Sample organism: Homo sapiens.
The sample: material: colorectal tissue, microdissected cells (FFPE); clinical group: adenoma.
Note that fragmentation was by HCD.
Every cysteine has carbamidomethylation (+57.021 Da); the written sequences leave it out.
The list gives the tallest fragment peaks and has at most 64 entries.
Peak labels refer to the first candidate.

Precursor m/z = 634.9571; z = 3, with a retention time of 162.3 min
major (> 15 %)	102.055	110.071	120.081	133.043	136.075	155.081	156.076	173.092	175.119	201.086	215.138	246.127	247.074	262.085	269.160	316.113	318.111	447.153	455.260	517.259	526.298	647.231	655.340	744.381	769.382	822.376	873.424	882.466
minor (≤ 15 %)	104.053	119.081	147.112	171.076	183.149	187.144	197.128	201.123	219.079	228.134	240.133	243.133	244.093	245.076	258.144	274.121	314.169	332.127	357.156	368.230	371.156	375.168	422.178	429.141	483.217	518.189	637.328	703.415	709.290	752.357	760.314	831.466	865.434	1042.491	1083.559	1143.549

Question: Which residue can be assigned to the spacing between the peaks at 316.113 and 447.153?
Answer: Subtraction gives 131.040, which matches the residue mass of methionine (M) (131.040).

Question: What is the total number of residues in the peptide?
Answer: A total of 17 residues.

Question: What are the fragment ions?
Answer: {"102.055": "E immonium", "104.053": "M immonium", "110.071": "H immonium", "133.043": "C(cam) immonium", "156.076": "y1", "173.092": "a2", "187.144": "internal LT-28", "197.128": "internal LT-18", "201.086": "b2", "215.138": "internal LT", "219.079": "internal DM-28", "228.134": "y4^2", "240.133": "internal ASV-18", "243.133": "internal EL", "244.093": "internal NE", "245.076": "internal ED", "246.127": "internal CL-28", "247.074": "internal DM", "258.144": "internal ASV", "262.085": "internal TC", "269.160": "y2", "274.121": "internal CL", "314.169": "internal AEL", "316.113": "b3", "318.111": "internal DMA", "332.127": "internal MAE", "357.156": "internal LTC-18", "368.230": "y3", "375.168": "internal LTC", "429.141": "b4-18", "447.153": "b4", "455.260": "y4", "518.189": "b5", "526.298": "y5", "637.328": "y6-18", "647.231": "b6", "655.340": "y6", "752.357": "y7-17", "760.314": "b7", "769.382": "y7", "865.434": "y8-17", "882.466": "y8", "1042.491": "y9", "1143.549": "y10"}

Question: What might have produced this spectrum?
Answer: AEDMAELTCLNEASVLH (confident, 99%)

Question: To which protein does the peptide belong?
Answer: Myosin-14 (MYH14, Q7Z406), residues 107 to 123.

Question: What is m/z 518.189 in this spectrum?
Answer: m/z 518.189 is assigned as b5, that is, the first 5 residues (AEDMA), charge 1+.

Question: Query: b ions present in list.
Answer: b2, b3, b4, b5, b6 and b7.